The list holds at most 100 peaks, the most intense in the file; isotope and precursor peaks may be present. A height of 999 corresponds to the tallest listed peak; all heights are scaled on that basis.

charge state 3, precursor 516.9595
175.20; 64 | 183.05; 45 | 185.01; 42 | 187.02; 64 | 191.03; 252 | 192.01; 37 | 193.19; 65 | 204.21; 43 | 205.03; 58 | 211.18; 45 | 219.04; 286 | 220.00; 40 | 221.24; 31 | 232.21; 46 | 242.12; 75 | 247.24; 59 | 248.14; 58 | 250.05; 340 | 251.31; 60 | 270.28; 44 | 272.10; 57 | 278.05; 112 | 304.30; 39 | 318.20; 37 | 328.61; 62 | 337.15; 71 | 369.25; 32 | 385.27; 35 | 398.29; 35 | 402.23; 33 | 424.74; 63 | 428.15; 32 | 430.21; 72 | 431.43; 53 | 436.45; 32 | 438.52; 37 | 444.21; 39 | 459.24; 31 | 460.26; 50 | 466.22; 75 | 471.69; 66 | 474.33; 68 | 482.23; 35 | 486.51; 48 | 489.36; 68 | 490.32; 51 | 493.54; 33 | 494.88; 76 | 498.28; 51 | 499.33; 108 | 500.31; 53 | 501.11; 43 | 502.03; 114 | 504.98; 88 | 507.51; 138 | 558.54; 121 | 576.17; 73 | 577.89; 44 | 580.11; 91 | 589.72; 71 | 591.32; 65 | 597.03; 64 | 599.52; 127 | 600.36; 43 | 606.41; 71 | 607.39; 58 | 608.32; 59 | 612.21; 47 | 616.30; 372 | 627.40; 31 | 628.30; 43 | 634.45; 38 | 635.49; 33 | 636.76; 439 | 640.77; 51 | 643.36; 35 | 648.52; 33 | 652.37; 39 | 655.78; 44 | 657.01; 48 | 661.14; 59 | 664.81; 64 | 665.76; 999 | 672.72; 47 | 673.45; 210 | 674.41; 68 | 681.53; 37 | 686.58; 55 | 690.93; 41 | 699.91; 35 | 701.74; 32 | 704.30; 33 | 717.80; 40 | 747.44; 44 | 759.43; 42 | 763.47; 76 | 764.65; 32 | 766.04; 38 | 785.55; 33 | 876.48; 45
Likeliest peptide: [Carbamidomethyl]-GYLDKLEPSKITK
Estimated probability: 0.70
Runners-up: GYLDK[Carbamidomethyl]LEPSKITK - 0.10
The peaks do not settle the modification site.
Observed mass: 1547.857 Da
Fragment ions (first sequence): 636.76 (y11^2); 616.30 (b5-H2O); 250.05 (a2); 673.45 (y6); 278.05 (b2); 580.11 (y10^2); 489.36 (y4); 674.41 (y6 iso1); 876.48 (b7); 747.44 (b6)

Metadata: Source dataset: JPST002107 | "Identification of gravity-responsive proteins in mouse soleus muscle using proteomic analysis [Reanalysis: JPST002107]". Sample origin: Mus musculus. Proteolysis: trypsin. Instrument: LTQ Orbitrap Elite (fragmentation by CID). MS2 resolution: low (0.5 m/z tolerance).